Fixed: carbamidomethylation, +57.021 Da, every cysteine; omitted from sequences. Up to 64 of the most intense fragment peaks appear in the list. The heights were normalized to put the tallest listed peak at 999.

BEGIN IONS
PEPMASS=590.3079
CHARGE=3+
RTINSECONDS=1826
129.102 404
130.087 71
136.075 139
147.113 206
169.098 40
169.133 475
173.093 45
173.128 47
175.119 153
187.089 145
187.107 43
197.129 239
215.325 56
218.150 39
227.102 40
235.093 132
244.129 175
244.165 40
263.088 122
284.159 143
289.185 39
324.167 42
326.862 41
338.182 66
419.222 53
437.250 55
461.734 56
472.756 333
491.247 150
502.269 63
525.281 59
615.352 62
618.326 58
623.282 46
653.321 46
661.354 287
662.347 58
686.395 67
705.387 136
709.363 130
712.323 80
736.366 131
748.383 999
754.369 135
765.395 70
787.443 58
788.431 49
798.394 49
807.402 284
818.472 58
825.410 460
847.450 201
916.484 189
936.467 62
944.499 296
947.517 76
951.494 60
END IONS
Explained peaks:
  147.113 y1
  218.150 y2
  289.185 y3
  491.247 y5
  661.354 y7
  748.383 y8
  847.450 y9
  944.499 y10
  472.756 y10 2+
  338.182 b3
  437.250 b4
  653.321 b6
  754.369 b7
  825.410 b8
  461.734 b9 2+
  129.102 y1-H2O
  130.087 y1-NH3
  736.366 b7-H2O
  807.402 b8-H2O
  502.269 b10-H2O 2+
  173.128 a2
  169.098 internal-AP
  169.133 internal-PV-CO
  173.093 internal-TA
  187.107 internal-VS
  197.129 internal-PV
  244.129 internal-VSG
  284.159 internal-PVS
  324.167 internal-SHV
Match: ISHVTDTAPVSGLSDAAK
Probability correct: 99%
Calculated mass: 1767.9003 Da
Precursor mass error: +0.9 ppm
Cleavages seen: 12 of 17
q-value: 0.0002
Measured neutral mass: 1767.902 Da

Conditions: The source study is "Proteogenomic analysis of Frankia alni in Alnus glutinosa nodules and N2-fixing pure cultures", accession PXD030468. The sample was obtained from Frankia alni. Pellets lysed in LDS buffer with bead-beating, short SDS-PAGE, single-band in-gel reduction, iodoacetamide alkylation and trypsin digestion. NanoLC C18 60 min gradient on a Q Exactive HF, Top20 data-dependent acquisition, spectral counting. Sample details: strain: ACN14a. Digestion: trypsin. Which instrument? Q Exactive HF.